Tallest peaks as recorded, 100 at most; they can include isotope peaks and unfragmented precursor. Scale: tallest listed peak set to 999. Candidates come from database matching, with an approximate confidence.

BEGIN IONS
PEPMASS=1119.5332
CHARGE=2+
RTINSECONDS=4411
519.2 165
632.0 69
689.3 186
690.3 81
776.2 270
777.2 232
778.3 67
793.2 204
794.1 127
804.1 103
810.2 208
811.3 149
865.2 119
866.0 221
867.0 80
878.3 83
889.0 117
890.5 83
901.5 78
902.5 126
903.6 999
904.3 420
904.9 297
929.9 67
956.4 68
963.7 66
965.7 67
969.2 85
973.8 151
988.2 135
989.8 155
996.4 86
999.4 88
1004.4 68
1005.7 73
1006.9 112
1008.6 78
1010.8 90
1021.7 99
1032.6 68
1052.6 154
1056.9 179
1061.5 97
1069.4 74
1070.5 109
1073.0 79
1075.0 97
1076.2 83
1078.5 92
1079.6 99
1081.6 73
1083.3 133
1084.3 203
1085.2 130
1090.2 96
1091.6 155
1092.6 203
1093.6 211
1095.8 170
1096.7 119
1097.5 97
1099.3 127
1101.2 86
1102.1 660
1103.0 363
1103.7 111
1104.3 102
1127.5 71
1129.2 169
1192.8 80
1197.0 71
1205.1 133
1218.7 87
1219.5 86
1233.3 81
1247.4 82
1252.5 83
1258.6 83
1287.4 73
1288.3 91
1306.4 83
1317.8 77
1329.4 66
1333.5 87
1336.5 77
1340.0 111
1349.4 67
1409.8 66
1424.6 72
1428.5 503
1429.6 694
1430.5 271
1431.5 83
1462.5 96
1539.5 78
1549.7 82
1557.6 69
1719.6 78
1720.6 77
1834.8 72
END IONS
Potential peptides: {"FQEYNQPLDDVLSGLGEGEK": "90%"}
Mods: none; Elemental formula: C98H148N24O36; Theoretical neutral mass: 2237.0488 Da; Matched intensity: 18%; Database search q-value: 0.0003; Observed mass: 2237.052 Da
Labelled peaks: 519.2 = y5 | 632.0 = y6 | 689.3 = y7 | 776.2 = y8 | 988.2 = y10 | 1218.7 = y12 | 1428.5 = y14 | 810.2 = b6 | 1349.4 = b11 | 1462.5 = b12 | 1549.7 = b13 | 1719.6 = b15 | 1539.5 = y15-NH3 | 793.2 = b6-NH3 | 690.3 = y7 isotope | 794.1 = b6-NH3 isotope | 1720.6 = b15 isotope

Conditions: Digested with trypsin. These are CID spectra. The fragment scans are low resolution (about ±0.5 m/z).